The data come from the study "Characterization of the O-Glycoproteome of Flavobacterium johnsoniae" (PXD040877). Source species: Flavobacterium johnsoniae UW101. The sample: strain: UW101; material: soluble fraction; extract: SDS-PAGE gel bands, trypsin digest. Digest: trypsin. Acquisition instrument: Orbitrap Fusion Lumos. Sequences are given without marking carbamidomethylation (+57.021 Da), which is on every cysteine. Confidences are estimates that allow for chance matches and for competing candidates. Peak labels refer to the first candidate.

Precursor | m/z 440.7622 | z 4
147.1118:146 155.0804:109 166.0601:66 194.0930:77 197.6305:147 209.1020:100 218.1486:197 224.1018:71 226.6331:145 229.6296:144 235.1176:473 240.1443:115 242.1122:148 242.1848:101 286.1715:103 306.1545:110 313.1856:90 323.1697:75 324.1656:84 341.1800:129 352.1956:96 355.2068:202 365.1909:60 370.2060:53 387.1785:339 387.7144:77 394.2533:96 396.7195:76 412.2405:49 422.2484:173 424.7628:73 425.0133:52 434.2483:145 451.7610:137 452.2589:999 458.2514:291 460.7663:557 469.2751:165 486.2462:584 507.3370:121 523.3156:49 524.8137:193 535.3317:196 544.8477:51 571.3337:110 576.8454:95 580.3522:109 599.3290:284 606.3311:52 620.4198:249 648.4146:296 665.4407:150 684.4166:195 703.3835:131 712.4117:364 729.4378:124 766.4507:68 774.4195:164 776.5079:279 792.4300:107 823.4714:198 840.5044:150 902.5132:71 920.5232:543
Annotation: 147.11 = y1, 218.15 = y2, 355.21 = y3, 452.26 = y4, 226.63 = y4^2, 580.35 = y5, 766.45 = y7, 823.47 = y8, 412.24 = y8^2, 920.52 = y9, 460.77 = y9^2, 524.81 = y10^2, 240.14 = b2, 387.18 = b3, 194.09 = b3^2, 486.25 = b4, 599.33 = b5, 712.41 = b6, 840.50 = b7, 469.28 = b13^3, 434.25 = y4-H2O, 902.51 = y9-H2O, 451.76 = y9-H2O^2, 422.25 = b4-CH4SO, 535.33 = b5-CH4SO, 648.41 = b6-CH4SO, 776.51 = b7-CH4SO, 458.25 = a4, 571.33 = a5, 684.42 = a6, 424.76 = precursor-CH4SO^4, 155.08 = internal PG, 209.10 = internal HA, 224.10 = internal PGS-H2O, 235.12 = internal PH, 242.11 = internal PGS, 242.18 = internal IK, 306.15 = internal PHA, 341.18 = internal PGSV, 370.21 = internal KPGS, 425.01 = precursor-CH4SO^4 iso1
Leading candidate: [Delta:H(2)C(2)]-RGM[Oxidation]VIIKPGSVKPHAK
Posterior probability: 0.85
Alternatives: other (0.15)
Calculated monoisotopic mass: 1759.0291 Da
Species: Flavobacterium johnsoniae